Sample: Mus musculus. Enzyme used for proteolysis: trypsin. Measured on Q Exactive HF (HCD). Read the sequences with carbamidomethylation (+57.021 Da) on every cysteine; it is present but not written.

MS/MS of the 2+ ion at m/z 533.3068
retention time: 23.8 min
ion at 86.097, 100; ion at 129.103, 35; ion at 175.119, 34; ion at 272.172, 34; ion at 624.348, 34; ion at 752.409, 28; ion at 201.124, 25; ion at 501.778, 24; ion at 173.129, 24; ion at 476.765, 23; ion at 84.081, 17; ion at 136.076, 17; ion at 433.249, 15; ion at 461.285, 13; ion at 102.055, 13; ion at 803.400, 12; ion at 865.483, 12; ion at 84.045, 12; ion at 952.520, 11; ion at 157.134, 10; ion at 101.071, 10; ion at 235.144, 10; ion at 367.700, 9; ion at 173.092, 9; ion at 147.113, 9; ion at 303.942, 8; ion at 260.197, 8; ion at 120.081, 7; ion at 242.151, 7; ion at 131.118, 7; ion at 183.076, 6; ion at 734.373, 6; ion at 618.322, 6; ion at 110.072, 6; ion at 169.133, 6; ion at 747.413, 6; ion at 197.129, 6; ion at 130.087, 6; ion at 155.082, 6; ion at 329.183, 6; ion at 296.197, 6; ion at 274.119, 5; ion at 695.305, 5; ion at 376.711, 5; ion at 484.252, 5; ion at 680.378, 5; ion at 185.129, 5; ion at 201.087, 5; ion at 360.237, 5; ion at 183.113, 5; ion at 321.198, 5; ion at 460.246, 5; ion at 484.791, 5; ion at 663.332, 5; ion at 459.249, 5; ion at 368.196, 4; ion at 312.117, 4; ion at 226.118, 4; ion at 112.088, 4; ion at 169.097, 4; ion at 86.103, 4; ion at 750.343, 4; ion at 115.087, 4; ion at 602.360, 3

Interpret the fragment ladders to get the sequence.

The precursor is at m/z 533.3068, its charge is 2+, and its neutral mass is 1064.599 Da.

y ladder, read from the C-terminal end, beginning with water plus a proton (19.018):
y1 175.119: +156.101 = R
y3 360.237: +185.118 = a gap that may be G + K (this step gives no order)
y4 461.285: +101.048 = T
y5 624.348: +163.063 = Y
y6 752.409: +128.061 = Q
y7 865.483: +113.074 = L/I
y8 952.520: +87.037 = S
Final y -> MH+: 113.09 = L/I

Putting the steps together: LSLQYT<185.118>R. This is not a full sequence. L stands for leucine or isoleucine, which have the same mass.

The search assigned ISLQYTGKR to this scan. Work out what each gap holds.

The gap of 185.118 is GK, calculated 185.116.
The whole peptide comes to 1064.598 Da, against 1064.599 measured.

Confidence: high, 99%
Matched peaks:
84.045 → Q-NH3 immonium
84.081 → K-NH3 immonium
86.097 → L/I immonium
101.071 → Q immonium
112.088 → R-NH3 immonium
136.076 → Y immonium
173.129 → a2
175.119 → y1
183.113 → b2-H2O
201.124 → b2
242.151 → internal LQ
296.197 → b3-H2O
329.183 → internal SLQ
360.237 → y3
367.700 → y6-H2O(2+)
368.196 → y6-NH3(2+)
376.711 → y6(2+)
433.249 → y7(2+)
461.285 → y4
476.765 → y8(2+)
624.348 → y5
752.409 → y6
865.483 → y7
952.520 → y8